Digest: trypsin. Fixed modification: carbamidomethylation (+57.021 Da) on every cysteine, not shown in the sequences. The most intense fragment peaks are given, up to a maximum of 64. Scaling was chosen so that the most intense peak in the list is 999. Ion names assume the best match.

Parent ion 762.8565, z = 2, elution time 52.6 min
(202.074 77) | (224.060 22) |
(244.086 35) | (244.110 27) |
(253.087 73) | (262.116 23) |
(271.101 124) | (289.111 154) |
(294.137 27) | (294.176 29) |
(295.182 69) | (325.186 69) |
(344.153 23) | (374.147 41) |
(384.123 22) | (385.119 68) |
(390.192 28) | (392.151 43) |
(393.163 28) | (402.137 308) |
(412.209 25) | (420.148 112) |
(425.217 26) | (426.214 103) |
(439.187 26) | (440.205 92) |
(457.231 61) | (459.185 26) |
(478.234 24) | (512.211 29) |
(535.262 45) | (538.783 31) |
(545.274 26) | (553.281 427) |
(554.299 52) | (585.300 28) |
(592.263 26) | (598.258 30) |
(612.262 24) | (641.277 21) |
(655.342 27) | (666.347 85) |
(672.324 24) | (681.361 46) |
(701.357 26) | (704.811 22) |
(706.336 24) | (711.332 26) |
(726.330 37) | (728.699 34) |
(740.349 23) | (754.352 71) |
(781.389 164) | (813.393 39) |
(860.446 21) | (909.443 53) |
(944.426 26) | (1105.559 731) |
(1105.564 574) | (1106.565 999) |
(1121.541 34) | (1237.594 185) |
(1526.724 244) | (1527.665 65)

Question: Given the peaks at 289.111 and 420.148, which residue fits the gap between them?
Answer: Delta = 131.037; match: methionine (M) (residue mass 131.040).

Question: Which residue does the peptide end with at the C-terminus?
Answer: That is lysine (K).

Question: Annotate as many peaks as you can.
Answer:
  271.101 b3-H2O
  289.111 b3
  294.176 y2
  325.186 internal-PVQ
  402.137 b4-H2O
  420.148 b4
  425.217 y3
  535.262 y4-H2O
  553.281 y4
  598.258 b6-H2O
  666.347 y5
  726.330 b7-H2O
  754.352 p-NH3(2+)
  781.389 y6
  909.443 y7
  1105.564 y9

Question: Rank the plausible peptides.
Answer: NSSMPVQDIQMFK
Reliability: almost certain